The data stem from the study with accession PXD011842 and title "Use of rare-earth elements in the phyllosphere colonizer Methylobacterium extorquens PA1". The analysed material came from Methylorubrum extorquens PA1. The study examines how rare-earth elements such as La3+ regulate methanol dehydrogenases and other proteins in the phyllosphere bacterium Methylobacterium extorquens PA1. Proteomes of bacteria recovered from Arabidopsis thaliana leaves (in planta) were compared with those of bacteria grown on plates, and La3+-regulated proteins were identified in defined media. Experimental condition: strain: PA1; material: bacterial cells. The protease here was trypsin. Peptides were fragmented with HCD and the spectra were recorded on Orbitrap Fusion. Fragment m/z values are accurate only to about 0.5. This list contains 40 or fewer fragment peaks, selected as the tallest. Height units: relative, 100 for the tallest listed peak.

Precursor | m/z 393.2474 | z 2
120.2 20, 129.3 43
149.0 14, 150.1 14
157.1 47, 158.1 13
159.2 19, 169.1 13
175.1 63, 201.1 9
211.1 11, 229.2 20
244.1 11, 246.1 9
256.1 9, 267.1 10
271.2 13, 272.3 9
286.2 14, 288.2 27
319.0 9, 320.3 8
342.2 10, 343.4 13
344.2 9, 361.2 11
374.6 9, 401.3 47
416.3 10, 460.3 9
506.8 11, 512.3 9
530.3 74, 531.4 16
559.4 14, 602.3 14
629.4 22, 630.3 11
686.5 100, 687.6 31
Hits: {"VGVEILR": "confident"}
Mods: none
Molecular formula: C35H64N10O10
Intensity explained: 62%
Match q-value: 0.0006
Peak assignments: 175.1 -> y1, 288.2 -> y2, 401.3 -> y3, 530.3 -> y4, 629.4 -> y5, 686.5 -> y6, 157.1 -> b2, 256.1 -> b3, 271.2 -> y2-NH3, 512.3 -> y4-H2O, 129.3 -> a2, 531.4 -> y4 isotope, 630.3 -> y5 isotope, 687.6 -> y6 isotope